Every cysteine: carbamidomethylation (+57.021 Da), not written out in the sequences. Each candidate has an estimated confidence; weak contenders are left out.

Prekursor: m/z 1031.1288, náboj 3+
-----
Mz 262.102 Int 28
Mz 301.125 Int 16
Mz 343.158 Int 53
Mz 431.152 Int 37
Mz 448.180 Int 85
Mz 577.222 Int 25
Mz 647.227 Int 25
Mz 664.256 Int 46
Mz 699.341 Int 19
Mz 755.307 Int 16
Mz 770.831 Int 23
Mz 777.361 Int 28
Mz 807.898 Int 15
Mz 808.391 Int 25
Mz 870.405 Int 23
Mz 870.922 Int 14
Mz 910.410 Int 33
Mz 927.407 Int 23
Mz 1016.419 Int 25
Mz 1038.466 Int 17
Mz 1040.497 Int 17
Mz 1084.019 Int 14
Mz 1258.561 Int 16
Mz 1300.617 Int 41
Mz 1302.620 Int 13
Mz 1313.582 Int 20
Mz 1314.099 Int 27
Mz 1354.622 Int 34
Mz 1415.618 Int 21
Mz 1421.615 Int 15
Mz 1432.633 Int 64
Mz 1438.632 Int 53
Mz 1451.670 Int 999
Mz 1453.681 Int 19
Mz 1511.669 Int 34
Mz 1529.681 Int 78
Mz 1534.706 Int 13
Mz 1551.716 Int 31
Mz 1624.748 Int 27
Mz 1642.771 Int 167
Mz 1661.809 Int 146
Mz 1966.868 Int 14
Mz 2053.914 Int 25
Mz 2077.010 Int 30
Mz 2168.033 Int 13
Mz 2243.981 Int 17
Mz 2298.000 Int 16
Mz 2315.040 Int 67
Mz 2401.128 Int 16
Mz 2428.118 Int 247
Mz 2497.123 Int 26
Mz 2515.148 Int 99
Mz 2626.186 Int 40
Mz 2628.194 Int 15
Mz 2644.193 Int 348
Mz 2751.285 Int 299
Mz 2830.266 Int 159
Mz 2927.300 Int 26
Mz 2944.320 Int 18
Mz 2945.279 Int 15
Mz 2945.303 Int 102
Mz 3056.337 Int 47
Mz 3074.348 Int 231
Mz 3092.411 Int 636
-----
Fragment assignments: y2 at 262.10, y3 at 448.18, y4 at 577.22, y5 at 664.26, y13++ at 770.83, y17 at 1966.87, y18 at 2053.91, y22 at 2497.12, b8 at 910.41, b9 at 1038.47, b13 at 1438.63, b14 at 1551.72, b20 at 2243.98, b21 at 2315.04, b22 at 2428.12, b23 at 2515.15, b24 at 2644.19, b25 at 2830.27, b25++ at 1415.62, b26 at 2944.32, y3-NH3 at 431.15, y5-NH3 at 647.23, b13-NH3 at 1421.62, b14-NH3 at 1534.71, b21-NH3 at 2298.00, b24-H2O at 2626.19, b24-H2O++ at 1313.58, b24-NH3++ at 1314.10, b26-NH3 at 2927.30
Match: YKDSTSLDQSPTDIPVHEDDALSEWNE (very high)
Calculated monoisotopic mass: 3090.3578 Da
Bonds covered: 13 of 26
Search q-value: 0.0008
Source protein: Sperm acrosome membrane-associated protein 1 (Spaca1, Q9DA48)
Residues: 279-305
Organism: Mus musculus
Precursor neutral mass: 3090.365 Da
Residues whose order the peaks leave open: Y1-T5, S6-D8, P11-D13, P15-D20

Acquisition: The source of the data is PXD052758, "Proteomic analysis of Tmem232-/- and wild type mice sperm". The origin of the sample is Mus musculus. Sample details: material: sperm from caudal epididymis; time: 8 weeks old; multiplexed genotypes: Tmem232 knockout and wild type. Digest: trypsin. MS used: timsTOF Pro. Multiply charged fragments may be listed at their singly charged m/z, since the data were charge-deconvoluted.